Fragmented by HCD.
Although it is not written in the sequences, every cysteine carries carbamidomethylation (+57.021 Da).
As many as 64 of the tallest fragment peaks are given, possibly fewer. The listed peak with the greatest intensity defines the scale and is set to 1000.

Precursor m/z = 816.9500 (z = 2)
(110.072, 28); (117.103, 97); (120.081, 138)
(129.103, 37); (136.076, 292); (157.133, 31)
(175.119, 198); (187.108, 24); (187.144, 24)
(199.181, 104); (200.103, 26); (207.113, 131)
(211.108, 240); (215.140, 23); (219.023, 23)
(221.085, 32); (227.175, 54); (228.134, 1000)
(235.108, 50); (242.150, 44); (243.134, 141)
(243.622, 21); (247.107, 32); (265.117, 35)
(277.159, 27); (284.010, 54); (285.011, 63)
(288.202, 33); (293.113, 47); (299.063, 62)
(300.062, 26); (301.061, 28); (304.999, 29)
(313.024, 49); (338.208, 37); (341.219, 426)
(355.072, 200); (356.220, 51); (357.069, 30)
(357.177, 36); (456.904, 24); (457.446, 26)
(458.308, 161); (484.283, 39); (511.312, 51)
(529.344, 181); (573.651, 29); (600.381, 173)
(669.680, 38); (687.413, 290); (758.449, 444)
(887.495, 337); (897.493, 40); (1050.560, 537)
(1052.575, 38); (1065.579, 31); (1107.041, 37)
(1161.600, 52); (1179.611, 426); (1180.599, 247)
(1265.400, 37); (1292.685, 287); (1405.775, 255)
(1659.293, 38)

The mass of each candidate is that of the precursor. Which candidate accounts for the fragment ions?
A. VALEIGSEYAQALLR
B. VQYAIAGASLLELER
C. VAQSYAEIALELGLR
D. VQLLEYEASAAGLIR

D

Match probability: 99%
Ion assignments:
136.076 → imm(Y)
175.119 → y1
199.181 → internal-LL-CO
200.103 → internal-AAG
211.108 → b2-NH3
215.140 → internal-LE-CO
227.175 → internal-LL
228.134 → b2
242.150 → internal-QL
243.134 → internal-LE
265.117 → internal-EY-CO
288.202 → y2
293.113 → internal-EY
338.208 → internal-LLE-H2O
341.219 → b3
356.220 → internal-LLE
458.308 → y4
529.344 → y5
600.381 → y6
687.413 → y7
758.449 → y8
887.495 → y9
1050.560 → y10
1161.600 → y11-H2O
1179.611 → y11
1292.685 → y12
1405.775 → y13